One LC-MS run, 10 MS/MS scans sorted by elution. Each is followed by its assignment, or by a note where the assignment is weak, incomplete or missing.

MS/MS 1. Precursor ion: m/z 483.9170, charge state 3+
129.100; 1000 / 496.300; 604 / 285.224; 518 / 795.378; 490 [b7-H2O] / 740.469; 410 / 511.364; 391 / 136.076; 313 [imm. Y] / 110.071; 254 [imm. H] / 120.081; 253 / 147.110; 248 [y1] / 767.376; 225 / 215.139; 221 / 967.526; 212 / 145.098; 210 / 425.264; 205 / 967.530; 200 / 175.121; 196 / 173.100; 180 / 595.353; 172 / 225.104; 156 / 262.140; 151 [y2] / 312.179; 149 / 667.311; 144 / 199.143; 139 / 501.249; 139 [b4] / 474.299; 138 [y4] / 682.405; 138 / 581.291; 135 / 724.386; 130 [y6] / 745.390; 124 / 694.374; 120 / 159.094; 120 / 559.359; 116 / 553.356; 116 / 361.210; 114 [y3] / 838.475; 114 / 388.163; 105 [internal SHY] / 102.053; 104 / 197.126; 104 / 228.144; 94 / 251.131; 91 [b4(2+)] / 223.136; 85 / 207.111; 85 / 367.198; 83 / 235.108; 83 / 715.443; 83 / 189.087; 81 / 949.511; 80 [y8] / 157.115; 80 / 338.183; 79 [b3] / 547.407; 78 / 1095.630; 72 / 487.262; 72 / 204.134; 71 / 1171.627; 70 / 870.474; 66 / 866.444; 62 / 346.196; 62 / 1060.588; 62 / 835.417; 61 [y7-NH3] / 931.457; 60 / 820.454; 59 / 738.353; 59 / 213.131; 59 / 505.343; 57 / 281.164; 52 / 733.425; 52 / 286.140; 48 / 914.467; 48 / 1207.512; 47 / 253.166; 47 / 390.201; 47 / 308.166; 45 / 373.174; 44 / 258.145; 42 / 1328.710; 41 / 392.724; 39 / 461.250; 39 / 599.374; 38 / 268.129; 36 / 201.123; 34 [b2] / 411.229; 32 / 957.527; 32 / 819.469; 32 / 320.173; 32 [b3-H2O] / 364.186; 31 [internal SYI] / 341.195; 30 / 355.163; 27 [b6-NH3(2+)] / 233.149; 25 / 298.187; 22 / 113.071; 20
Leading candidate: ISHYPQSYIVDK, 99%
Chemical formula: C67H100N16O20 | Monoisotopic mass: 1448.7300 Da | Precursor error: -0.6 ppm
Further peaks fit a co-eluting peptide: ELLKPSTSVALHR, 3+, precursor 484.28. Ions: y1 175.121, y2 312.179, y3 425.264, y4 496.300, y6 682.405, y9 967.530, y10 1095.630

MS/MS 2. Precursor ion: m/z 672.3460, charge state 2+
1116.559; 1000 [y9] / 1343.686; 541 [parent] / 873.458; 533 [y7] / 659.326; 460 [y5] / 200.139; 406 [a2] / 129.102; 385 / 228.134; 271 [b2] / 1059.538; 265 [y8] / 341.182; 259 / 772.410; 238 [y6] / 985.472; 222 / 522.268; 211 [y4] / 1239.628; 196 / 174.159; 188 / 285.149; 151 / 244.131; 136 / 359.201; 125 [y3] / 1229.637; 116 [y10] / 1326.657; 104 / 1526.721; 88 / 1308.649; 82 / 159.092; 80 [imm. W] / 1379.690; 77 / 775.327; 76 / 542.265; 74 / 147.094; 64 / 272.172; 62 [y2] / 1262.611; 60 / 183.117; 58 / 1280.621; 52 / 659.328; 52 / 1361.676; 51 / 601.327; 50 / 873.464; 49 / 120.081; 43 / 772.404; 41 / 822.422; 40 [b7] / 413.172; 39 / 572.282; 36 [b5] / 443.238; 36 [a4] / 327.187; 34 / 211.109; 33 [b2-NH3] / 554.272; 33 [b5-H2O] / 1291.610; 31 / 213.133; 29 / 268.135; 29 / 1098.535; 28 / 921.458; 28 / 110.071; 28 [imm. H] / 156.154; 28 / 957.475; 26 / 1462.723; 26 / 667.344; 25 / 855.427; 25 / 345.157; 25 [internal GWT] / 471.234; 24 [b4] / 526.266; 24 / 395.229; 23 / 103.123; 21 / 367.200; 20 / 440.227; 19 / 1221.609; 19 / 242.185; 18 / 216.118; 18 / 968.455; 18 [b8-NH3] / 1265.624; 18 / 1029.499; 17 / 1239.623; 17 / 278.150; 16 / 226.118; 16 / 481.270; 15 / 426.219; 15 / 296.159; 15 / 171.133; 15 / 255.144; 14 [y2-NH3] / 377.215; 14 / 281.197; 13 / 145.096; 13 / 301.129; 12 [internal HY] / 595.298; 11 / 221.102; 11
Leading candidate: NLGWTIHYSPR, 99%
Chemical formula: C62H90N18O16 | Monoisotopic mass: 1342.6782 Da | Precursor error: -0.6 ppm

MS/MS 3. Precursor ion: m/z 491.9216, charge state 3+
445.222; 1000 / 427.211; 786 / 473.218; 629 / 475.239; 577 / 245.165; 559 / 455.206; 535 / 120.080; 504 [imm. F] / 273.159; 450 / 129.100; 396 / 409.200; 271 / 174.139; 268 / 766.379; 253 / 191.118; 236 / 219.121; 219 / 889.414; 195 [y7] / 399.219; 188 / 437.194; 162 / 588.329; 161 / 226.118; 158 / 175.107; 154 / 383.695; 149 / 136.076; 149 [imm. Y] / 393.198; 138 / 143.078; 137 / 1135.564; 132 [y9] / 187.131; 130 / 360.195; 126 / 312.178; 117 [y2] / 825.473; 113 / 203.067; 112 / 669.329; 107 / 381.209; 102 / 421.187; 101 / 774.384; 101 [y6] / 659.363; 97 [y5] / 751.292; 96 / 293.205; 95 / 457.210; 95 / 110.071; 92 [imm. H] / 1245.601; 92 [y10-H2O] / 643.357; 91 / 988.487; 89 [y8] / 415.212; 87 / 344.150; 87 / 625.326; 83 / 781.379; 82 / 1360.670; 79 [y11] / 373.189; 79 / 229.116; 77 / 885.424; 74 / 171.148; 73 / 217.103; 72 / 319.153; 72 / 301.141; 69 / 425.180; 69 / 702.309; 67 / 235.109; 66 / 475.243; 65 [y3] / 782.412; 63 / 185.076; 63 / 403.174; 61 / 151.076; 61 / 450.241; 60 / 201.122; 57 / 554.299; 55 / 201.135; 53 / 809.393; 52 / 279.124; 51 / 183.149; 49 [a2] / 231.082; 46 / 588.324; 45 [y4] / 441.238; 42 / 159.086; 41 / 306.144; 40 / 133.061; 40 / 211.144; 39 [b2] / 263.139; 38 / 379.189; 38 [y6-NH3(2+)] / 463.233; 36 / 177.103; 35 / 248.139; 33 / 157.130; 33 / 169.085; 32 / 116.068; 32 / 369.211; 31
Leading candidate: LPQFVDDAIYHR, 90%
Chemical formula: C68H100N18O19 | Monoisotopic mass: 1472.7412 Da | Precursor error: +1.2 ppm

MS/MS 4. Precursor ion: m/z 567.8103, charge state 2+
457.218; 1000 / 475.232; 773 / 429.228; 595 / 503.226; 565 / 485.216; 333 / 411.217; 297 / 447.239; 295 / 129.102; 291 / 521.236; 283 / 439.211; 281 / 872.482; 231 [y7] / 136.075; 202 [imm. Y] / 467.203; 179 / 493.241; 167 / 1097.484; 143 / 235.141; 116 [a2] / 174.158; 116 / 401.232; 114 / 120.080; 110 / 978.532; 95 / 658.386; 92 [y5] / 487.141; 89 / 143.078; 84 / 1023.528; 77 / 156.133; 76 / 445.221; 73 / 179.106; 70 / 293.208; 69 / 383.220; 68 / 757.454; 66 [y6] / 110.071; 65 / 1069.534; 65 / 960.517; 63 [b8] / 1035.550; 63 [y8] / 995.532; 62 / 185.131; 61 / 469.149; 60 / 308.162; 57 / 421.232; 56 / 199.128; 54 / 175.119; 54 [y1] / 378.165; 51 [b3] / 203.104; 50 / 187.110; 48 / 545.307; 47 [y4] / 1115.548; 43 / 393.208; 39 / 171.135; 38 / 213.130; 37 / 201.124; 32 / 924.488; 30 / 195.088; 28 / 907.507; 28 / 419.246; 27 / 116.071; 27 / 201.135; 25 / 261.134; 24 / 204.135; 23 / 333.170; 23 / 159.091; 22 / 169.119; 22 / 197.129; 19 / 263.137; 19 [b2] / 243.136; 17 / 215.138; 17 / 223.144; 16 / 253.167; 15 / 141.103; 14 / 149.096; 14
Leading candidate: VYDVLEQLR, 90%
Chemical formula: C51H83N13O16 | Monoisotopic mass: 1133.6081 Da | Precursor error: -1.8 ppm

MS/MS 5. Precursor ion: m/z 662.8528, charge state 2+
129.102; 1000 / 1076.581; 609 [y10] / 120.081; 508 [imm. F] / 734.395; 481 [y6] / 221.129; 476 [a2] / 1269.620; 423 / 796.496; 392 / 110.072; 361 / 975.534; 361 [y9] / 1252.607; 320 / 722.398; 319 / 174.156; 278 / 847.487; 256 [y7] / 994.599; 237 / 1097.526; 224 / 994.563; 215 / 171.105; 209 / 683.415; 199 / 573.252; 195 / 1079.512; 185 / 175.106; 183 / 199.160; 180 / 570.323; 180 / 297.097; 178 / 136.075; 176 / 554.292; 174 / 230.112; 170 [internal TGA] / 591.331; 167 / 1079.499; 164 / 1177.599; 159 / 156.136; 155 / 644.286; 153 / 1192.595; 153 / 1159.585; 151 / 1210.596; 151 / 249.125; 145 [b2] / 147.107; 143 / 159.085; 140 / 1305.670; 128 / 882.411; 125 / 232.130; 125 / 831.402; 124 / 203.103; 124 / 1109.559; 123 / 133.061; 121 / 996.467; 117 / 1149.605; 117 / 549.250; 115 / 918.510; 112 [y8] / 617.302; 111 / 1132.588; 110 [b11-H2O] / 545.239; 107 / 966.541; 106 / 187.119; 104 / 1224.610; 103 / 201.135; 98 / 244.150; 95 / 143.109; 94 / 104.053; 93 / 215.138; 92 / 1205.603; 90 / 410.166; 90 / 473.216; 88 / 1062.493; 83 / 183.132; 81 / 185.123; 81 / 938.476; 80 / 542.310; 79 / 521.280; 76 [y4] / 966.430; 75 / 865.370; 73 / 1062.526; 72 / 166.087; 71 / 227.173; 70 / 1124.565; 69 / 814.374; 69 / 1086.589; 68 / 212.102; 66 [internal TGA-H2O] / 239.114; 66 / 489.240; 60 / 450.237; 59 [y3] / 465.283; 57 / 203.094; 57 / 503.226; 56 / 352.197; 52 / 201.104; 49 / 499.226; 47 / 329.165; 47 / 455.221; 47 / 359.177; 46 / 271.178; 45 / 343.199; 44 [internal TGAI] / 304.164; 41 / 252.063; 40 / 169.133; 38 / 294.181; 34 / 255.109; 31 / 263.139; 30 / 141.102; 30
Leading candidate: TFTGAIVNAFQR, 99%
Chemical formula: C60H93N17O17 | Monoisotopic mass: 1323.6935 Da | Precursor error: -1.9 ppm

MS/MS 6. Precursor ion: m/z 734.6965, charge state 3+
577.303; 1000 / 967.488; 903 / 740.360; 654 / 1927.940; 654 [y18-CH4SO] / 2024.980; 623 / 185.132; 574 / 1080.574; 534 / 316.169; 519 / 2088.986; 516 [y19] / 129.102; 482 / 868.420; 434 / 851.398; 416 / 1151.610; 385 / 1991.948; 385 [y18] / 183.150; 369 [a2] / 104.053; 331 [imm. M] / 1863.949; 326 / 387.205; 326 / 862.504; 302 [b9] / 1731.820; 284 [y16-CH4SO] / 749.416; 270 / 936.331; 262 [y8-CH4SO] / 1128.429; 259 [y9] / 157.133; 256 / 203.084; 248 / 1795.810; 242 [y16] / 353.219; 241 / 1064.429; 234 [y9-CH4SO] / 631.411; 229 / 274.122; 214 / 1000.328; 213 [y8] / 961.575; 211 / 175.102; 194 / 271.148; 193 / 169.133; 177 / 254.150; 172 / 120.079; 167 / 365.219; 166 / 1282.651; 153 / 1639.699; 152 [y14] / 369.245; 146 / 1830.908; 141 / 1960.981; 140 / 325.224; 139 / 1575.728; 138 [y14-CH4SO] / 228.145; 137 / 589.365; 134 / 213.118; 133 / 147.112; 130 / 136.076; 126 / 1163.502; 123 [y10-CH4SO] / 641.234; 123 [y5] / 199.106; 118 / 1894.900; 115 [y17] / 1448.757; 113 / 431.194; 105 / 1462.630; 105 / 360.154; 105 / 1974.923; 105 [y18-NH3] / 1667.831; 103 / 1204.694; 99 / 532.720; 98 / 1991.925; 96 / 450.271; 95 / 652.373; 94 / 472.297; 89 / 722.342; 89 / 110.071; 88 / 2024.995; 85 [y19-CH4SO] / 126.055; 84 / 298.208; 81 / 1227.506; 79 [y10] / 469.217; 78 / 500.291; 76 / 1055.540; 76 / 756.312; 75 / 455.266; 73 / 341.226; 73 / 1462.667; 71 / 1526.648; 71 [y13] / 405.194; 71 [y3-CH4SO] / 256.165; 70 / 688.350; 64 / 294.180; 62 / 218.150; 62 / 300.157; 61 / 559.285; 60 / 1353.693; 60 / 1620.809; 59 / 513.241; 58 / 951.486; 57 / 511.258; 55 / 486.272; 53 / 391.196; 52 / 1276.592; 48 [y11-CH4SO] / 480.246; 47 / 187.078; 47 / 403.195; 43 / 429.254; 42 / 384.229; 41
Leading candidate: IPPVGVIGELVKDEDGDM(+15.99)M(+15.99)R, 90%; else LPPVGVIGELVKDEDGDM(+15.99)M(+15.99)R, 5%
Chemical formula: C93H156N24O33S2 | Monoisotopic mass: 2201.0708 Da | Precursor error: -1.4 ppm

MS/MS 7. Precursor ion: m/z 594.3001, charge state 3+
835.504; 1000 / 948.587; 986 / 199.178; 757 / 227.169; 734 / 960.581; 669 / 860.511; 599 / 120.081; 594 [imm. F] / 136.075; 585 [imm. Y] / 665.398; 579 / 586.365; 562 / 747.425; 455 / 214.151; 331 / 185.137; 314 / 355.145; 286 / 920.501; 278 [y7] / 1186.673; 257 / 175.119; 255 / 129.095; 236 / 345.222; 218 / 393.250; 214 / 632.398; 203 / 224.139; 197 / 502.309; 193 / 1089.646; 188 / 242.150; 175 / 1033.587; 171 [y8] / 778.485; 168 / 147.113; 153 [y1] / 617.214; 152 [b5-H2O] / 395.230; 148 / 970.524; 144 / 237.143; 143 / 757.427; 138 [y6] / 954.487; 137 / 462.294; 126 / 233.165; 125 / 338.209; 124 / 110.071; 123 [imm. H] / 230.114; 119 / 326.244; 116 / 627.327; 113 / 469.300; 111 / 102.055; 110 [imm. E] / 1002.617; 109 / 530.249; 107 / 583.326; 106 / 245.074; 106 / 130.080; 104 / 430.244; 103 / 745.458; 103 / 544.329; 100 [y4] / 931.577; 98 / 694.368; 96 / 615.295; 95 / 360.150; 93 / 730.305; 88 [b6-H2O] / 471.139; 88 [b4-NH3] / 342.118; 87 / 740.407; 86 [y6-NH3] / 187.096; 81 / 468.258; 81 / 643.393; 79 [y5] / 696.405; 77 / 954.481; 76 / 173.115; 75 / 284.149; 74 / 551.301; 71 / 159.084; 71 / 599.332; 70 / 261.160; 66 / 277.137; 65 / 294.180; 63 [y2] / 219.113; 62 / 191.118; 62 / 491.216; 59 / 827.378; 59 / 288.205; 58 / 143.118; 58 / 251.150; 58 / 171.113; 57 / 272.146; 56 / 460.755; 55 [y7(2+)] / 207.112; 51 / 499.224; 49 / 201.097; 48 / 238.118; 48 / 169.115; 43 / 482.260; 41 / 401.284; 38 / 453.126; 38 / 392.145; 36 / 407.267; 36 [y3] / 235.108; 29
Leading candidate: QDDEFILYNVHLFK, 99%
Chemical formula: C84H121N19O24 | Monoisotopic mass: 1779.8832 Da | Precursor error: -2.6 ppm
Further peaks fit a co-eluting peptide: LLVLDGLTLTK, 2+, precursor 593.38. Ions: b3 326.244, y4 462.294, y6 632.398, y7 747.425, y8 860.511

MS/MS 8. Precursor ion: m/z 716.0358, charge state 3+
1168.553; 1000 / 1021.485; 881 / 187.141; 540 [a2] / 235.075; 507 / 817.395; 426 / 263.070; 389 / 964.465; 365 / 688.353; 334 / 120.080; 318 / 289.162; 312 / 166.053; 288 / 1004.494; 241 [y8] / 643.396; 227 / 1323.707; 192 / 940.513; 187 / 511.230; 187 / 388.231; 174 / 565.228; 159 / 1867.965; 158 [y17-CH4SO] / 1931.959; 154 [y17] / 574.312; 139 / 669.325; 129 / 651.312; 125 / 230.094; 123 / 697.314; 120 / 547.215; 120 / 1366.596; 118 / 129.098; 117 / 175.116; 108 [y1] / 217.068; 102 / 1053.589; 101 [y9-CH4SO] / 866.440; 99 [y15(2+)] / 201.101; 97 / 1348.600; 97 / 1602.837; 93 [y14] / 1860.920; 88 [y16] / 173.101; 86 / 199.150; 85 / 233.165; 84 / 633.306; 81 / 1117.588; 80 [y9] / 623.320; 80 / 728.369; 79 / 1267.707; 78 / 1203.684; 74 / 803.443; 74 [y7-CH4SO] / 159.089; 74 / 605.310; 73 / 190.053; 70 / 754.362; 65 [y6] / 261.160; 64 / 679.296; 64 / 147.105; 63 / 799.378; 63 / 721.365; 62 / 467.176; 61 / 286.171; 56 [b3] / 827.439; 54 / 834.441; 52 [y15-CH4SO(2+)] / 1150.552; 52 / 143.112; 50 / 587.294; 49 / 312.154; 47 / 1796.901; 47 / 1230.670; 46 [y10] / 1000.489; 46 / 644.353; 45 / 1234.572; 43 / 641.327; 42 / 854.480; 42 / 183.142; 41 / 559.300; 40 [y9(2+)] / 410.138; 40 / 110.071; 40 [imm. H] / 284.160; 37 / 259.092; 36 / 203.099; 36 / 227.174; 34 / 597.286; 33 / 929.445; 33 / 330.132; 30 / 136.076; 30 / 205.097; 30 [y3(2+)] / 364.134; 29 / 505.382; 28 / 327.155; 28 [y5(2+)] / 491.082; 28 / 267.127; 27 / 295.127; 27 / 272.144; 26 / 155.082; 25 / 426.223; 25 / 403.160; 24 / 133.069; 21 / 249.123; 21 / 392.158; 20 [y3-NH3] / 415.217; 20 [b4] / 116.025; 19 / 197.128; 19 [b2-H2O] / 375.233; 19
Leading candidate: TLAEEGDVTLLHLTMLSM(+15.99)R, 65%; else TLAEEGDVTLLHLTM(+15.99)LSMR, 25%

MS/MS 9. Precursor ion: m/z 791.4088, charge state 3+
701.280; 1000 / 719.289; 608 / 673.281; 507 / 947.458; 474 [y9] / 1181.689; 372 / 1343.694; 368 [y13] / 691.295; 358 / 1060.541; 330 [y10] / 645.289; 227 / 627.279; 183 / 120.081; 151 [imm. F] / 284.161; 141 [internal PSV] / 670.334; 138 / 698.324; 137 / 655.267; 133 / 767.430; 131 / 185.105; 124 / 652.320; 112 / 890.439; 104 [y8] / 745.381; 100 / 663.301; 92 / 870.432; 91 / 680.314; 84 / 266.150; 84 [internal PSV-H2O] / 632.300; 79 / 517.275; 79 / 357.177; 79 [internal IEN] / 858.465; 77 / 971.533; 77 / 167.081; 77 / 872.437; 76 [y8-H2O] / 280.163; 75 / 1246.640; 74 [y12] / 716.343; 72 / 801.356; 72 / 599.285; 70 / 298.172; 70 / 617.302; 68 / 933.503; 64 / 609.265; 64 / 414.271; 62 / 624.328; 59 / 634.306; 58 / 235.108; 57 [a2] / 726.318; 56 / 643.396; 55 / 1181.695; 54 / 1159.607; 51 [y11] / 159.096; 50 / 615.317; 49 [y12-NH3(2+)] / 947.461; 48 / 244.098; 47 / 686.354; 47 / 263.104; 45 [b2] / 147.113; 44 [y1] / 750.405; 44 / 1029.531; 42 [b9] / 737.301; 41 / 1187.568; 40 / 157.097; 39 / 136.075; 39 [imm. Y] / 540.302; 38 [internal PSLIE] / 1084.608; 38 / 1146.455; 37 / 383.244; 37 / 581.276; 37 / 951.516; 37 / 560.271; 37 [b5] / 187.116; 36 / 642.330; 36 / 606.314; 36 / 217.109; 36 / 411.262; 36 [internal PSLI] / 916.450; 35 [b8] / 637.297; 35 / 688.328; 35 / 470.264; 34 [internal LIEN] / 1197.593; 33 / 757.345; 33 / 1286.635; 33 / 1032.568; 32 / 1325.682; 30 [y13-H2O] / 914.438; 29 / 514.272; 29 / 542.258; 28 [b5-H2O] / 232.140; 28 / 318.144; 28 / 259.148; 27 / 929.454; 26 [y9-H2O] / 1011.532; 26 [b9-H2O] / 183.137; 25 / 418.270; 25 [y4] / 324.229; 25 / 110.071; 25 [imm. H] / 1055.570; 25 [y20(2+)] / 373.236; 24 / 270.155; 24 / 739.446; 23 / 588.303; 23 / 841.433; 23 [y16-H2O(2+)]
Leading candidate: FDPSLIENLPSVIGGDYHSALK, 99%
Chemical formula: C108H166N26O34 | Monoisotopic mass: 2371.2060 Da | Precursor error: -0.6 ppm

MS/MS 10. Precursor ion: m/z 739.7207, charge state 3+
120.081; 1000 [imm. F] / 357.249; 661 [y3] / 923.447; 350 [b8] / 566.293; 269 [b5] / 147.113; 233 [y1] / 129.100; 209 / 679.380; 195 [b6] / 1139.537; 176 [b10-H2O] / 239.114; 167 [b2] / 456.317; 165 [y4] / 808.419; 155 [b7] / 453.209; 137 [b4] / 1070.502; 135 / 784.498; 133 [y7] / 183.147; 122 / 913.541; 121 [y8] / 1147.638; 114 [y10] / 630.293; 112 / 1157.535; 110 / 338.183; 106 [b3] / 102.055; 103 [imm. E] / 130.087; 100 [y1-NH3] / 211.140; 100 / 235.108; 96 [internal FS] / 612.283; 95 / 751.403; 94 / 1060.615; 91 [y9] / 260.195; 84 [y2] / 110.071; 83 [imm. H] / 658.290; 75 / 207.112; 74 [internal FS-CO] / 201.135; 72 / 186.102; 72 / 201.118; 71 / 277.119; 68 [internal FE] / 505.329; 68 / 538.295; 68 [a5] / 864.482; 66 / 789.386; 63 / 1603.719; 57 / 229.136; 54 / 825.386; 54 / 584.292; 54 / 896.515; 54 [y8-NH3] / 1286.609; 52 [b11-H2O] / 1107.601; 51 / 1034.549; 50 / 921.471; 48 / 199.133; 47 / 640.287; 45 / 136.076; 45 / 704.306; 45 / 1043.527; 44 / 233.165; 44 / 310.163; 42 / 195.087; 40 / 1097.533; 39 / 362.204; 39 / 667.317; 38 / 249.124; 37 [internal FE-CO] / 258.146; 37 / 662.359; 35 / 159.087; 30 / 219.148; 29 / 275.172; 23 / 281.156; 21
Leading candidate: THVDILEDFSFENTIVPLK, 99%
Chemical formula: C102H157N23O32 | Monoisotopic mass: 2216.1365 Da | Precursor error: +1.7 ppm

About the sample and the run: The enzyme used for digestion was trypsin.